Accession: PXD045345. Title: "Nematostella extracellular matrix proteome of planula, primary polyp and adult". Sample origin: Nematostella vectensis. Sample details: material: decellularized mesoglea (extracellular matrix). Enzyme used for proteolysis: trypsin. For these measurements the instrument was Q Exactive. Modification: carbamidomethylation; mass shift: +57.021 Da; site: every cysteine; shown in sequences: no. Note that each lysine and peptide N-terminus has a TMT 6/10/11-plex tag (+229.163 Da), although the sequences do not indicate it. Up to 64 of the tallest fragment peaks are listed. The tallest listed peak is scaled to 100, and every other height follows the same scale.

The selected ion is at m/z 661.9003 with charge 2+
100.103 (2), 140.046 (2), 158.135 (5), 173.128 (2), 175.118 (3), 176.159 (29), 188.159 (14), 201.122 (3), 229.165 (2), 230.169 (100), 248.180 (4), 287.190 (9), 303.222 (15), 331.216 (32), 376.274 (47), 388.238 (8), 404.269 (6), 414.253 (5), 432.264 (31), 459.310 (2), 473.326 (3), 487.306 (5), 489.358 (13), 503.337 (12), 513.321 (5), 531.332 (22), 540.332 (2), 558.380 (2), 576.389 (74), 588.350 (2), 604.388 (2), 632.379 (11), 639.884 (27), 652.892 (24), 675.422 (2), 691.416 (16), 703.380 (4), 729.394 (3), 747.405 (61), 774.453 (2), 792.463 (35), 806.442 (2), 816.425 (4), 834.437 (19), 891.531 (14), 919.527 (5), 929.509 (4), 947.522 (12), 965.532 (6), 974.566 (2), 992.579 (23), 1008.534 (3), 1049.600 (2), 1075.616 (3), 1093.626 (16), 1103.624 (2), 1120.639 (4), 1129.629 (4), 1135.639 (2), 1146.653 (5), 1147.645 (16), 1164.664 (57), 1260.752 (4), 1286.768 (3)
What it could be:
* TTVTDSLK	0.99
Calculated mass: 1321.7859 Da | Intensity explained: 71%
Fragment assignments:
173.128 → internal TV-CO
201.122 → internal TV
230.169 → cleaved tag
303.222 → a1+
331.216 → b1+
376.274 → y1+
404.269 → a2+
414.253 → b2-H2O+
432.264 → b2+
489.358 → y2+
503.337 → a3+
513.321 → b3-H2O+
531.332 → b3+
558.380 → y3-H2O+
576.389 → y3+
604.388 → a4+
632.379 → b4+
652.892 → parent-H2O++
691.416 → y4+
729.394 → b5-H2O+
747.405 → b5+
774.453 → y5-H2O+
792.463 → y5+
806.442 → a6+
816.425 → b6-H2O+
834.437 → b6+
891.531 → y6+
919.527 → a7+
929.509 → b7-H2O+
947.522 → b7+
974.566 → y7-H2O+
992.579 → y7+